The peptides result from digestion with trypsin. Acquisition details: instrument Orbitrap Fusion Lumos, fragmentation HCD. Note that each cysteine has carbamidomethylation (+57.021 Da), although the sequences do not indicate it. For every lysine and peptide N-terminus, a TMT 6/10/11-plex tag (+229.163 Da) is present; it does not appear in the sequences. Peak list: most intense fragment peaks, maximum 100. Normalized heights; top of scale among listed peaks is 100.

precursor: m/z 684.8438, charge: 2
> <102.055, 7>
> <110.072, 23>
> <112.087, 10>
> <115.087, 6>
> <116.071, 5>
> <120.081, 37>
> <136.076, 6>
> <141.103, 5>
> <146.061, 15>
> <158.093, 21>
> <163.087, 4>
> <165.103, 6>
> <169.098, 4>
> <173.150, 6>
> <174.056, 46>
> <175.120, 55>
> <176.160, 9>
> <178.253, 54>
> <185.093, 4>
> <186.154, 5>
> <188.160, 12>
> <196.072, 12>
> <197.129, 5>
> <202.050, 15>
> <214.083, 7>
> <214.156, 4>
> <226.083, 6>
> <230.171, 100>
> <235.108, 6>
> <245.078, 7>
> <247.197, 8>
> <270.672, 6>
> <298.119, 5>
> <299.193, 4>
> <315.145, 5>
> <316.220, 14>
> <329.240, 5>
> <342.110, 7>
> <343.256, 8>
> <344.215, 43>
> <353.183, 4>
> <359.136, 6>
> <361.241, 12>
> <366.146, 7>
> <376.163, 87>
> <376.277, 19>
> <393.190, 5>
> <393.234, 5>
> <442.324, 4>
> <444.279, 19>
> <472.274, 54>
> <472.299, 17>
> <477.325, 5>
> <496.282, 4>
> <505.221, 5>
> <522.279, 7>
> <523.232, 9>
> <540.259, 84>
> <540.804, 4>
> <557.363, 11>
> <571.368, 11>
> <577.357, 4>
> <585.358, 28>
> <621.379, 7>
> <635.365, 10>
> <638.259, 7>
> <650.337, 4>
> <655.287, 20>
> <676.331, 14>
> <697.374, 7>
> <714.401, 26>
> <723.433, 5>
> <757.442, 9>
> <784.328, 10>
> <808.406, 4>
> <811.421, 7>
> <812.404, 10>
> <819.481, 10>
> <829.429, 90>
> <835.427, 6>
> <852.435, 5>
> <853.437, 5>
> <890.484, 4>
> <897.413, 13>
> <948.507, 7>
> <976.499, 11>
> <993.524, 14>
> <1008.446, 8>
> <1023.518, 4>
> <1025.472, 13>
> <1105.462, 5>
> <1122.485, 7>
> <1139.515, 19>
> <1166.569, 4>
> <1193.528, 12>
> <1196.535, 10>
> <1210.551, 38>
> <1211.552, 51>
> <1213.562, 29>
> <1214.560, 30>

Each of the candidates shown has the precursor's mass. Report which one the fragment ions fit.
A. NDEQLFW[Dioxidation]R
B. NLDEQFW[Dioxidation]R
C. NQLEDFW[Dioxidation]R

The answer is C. Per candidate, the matched b and y ions number 7 for A, 7 for B and 13 for C.

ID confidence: very likely, 90%
Fragment ions:
102.06 → imm. E
112.09 → imm. R-NH3
120.08 → imm. F
158.09 → y1-NH3
175.12 → y1
230.17 → intact tag
245.08 → internal-ED
316.22 → a1
344.22 → b1
366.15 → internal-FW[Dioxidation]
376.16 → y2-NH3
393.19 → y2
444.28 → a2
472.27 → b2
523.23 → y3-NH3
540.26 → y3
557.36 → a3
585.36 → b3
638.26 → y4-NH3
655.29 → y4
676.33 → p-NH3²⁺
697.37 → b4-NH3
714.40 → b4
784.33 → y5
811.42 → b5-H2O
812.40 → b5-NH3
829.43 → b5
897.41 → y6
948.51 → a6
976.50 → b6
1008.45 → y7-NH3
1025.47 → y7